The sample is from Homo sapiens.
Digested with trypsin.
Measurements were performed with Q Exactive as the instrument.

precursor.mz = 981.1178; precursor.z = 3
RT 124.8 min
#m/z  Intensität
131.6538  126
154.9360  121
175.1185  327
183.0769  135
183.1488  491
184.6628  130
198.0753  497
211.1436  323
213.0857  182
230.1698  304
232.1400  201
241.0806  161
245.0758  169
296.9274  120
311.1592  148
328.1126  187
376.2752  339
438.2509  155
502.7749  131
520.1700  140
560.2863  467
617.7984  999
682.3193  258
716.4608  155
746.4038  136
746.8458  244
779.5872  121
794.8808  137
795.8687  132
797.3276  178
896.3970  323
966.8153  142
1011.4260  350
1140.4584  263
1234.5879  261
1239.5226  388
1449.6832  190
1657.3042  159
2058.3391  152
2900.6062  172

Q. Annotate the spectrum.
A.
175.1185 y1 +R
232.1400 y2 +G
797.3276 y7
896.3970 y8 +V
1011.4260 y9 +D
1140.4584 y10 +E
1239.5226 y11 +V
1449.6832 y13 +PI
438.2509 b6++
502.7749 b7++ +E
560.2863 b8++ +D
1234.5879 b9 +D
617.7984 b9++
682.3193 b10++ +E
746.8458 b11++ +E
183.1488 int PI-CO
211.1436 int PI
245.0758 int ED
230.1698 tag ion

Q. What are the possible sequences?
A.
* [TMT6plex]-RGTSLMEDDEEPIVEDVMMSSEGR, secure